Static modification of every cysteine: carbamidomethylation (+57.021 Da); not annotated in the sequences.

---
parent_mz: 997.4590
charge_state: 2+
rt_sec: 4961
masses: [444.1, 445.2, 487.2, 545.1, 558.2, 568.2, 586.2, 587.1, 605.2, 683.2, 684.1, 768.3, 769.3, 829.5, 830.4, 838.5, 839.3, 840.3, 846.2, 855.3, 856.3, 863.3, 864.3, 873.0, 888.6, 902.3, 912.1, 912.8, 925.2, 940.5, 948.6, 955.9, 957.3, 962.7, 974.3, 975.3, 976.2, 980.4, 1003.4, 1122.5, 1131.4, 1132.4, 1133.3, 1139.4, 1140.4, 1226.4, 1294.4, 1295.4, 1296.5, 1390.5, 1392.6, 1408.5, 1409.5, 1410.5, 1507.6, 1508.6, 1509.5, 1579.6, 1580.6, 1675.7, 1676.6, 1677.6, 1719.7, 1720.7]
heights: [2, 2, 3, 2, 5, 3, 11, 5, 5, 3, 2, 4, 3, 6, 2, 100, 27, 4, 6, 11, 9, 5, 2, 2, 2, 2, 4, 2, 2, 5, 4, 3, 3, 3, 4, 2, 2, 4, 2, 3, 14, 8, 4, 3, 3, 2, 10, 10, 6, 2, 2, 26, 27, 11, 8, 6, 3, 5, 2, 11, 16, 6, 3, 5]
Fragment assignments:
* 445.2 = y5
* 487.2 = b6
* 558.2 = a7
* 568.2 = b7-H2O
* 586.2 = b7
* 605.2 = y6
* 683.2 = b8-NH3
* 768.3 = y7
* 769.3 = y7 iso1
* 838.5 = y15^2+
* 846.2 = b9-NH3
* 855.3 = y8
* 863.3 = b9
* 864.3 = b9 iso1
* 940.5 = y17^2+
* 974.3 = b10-H2O
* 1122.5 = b11-NH3
* 1131.4 = y10
* 1132.4 = y10 iso1
* 1139.4 = b11
* 1226.4 = b12
* 1294.4 = y11
* 1295.4 = y11 iso1
* 1390.5 = y12-H2O
* 1408.5 = y12
* 1409.5 = y12 iso1
* 1507.6 = y13
* 1508.6 = y13 iso1
* 1675.7 = y15
* 1719.7 = b16
Assignment: GGGFPAVNYEFSYCGIGAK, confident
Calculated mass: 1992.9040 Da
Precursor error: -0.3 ppm
Explained intensity: 66%
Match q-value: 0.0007
Residues whose order the peaks leave open: G3-F4, P5-A6, E10-F11, G15-I16, G17-K19

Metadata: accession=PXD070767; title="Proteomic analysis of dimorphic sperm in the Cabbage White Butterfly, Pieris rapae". The sample was prepared from Pieris rapae rapae. Conditions of this sample: health: wild-caught adult male. The enzyme used for digestion was trypsin. Instrument: Orbitrap Fusion Lumos; fragmentation: CID. Low-resolution MS/MS; allow 0.5 m/z on fragment masses.